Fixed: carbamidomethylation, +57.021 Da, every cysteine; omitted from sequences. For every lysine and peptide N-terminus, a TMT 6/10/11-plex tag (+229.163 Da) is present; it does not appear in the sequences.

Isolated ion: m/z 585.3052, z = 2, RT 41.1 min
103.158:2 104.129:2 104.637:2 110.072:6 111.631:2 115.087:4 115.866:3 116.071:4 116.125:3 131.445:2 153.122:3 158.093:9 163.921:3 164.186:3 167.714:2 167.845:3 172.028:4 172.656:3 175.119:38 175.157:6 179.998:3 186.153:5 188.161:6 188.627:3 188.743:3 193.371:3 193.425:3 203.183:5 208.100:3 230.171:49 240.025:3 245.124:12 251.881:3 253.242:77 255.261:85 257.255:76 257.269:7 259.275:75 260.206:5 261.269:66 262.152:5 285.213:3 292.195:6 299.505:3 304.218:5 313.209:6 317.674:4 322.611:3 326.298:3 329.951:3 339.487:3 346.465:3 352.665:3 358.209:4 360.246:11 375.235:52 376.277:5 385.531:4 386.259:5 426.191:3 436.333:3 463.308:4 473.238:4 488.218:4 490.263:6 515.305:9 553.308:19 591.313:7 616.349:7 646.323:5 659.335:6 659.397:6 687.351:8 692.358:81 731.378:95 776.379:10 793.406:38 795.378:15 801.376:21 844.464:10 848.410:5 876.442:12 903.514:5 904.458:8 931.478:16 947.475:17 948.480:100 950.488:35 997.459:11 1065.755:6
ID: M(+15.99)TTTDLSR - 99%
Modified residues: oxidation on M1; Elemental formula: C44[13C]4H85N12[15N]O18S; Calculated mass: 1168.5961 Da; Error: -0.2 ppm; Explained intensity: 36%; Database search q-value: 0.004; Protein's organism: Mytilus galloprovincialis; Precursor neutral mass: 1168.596 Da
Peak identities: 731.378: b5-CH4SO, 692.358: y6, 375.235: y3, 230.171: whole tag, 793.406: y7, 175.119: y1, 553.308: p-CH4SO^2, 795.378: b5, 245.124: y2-NH3, 776.379: y7-NH3, 844.464: b6-CH4SO, 515.305: b3-CH4SO, 158.093: y1-NH3, 591.313: y5, 616.349: b4-CH4SO, 490.263: y4, 262.152: y2, 473.238: y4-NH3, 358.209: y3-NH3

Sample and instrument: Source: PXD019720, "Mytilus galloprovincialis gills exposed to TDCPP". This sample is of Mytilus galloprovincialis origin. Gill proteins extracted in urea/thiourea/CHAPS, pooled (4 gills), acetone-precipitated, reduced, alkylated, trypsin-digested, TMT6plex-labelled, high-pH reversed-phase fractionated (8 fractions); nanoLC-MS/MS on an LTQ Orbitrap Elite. Conditions of this sample: run type: fraction series; material: gills; mixed conditions: control, solvent control (acetone) and TDCPP 10 µg/L at 7 and 28 days; extract: high pH reversed-phase peptide fraction; fraction: fraction 4. The peptides result from digestion with trypsin. What were the spectra measured on? LTQ Orbitrap Elite.